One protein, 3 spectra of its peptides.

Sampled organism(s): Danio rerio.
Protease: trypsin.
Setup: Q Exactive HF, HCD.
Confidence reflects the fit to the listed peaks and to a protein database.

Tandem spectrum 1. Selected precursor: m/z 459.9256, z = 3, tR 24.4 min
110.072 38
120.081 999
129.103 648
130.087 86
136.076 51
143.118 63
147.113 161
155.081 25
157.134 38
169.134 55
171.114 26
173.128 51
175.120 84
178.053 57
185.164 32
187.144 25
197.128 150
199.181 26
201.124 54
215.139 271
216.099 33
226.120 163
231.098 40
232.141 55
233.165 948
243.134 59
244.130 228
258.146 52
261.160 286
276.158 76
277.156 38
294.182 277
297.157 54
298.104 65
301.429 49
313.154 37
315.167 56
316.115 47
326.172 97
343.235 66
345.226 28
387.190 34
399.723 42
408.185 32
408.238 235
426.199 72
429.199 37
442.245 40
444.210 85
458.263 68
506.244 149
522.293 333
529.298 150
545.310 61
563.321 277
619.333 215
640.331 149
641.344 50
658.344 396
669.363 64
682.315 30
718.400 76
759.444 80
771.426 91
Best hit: KYLTGPVITEEK
Probability correct: 99%
Not ruled out: -
Peak annotations:
y1 147.11
y2 276.16
y4 506.24
y5 619.33
y6 718.40
b5 563.32
b7 759.44
y1-H2O 129.10
y1-NH3 130.09
y2-H2O 258.15
y3-H2O 387.19
y7-NH3²⁺ 399.72
b5-H2O 545.31
immonium Y 136.08

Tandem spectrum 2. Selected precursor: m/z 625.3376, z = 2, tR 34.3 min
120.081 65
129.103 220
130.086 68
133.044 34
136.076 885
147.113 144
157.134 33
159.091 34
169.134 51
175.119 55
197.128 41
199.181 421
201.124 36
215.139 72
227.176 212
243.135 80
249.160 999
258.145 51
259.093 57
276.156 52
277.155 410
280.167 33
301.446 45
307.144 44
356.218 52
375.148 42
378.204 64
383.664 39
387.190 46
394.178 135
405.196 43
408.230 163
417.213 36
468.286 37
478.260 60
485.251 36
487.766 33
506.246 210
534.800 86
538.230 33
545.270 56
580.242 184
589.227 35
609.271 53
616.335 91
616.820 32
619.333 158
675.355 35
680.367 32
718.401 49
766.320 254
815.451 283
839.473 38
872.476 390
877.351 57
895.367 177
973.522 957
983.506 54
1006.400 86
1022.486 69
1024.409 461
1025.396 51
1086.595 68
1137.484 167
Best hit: YLTGPVITEEK
Probability correct: 99%
Not ruled out: -
Peak annotations:
y1 147.11
y2 276.16
y3 405.20
y4 506.25
y5 619.33
y6 718.40
y7 815.45
y7²⁺ 408.23
y8 872.48
y9 973.52
y10 1086.60
b2 277.16
b3 378.20
y1-H2O 129.10
y1-NH3 130.09
y2-H2O 258.15
y3-H2O 387.19
y9-H2O²⁺ 478.26
y10-H2O²⁺ 534.80
b4-H2O 417.21
a2 249.16
prec-H2O²⁺ 616.34
prec-NH3²⁺ 616.82
PV-CO internal 169.13
PV internal 197.13
LT internal 215.14
EE internal 259.09
immonium Y 136.08

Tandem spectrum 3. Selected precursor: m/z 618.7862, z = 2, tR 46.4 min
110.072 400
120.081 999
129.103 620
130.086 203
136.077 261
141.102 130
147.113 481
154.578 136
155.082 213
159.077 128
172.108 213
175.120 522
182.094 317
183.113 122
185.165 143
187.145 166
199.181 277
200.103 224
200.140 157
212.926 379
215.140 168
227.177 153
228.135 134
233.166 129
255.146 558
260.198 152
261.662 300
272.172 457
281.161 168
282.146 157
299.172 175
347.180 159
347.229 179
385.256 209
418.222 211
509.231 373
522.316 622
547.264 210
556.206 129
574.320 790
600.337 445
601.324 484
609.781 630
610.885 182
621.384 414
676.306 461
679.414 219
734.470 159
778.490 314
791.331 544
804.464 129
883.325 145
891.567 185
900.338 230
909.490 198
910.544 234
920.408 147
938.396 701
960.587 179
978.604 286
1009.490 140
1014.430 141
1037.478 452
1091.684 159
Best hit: QAVFDEEGWR
Probability correct: 99%
Not ruled out: -
Peak annotations:
y1 175.12
y3 418.22
y4 547.26
y5 676.31
y6 791.33
y7 938.40
y8 1037.48
b2 200.10
b3 299.17
b2-H2O 182.09
b3-H2O 281.16
b3-NH3 282.15
a2 172.11
prec-H2O²⁺ 609.78
immonium F 120.08

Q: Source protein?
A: Nicotinamide phosphoribosyltransferase (nampt2, F1RDZ8).

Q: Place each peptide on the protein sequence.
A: KYLTGPVITEEK (59-70), YLTGPVITEEK (60-70), QAVFDEEGWR (84-93).

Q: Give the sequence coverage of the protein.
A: 22 out of 498 residues (4%).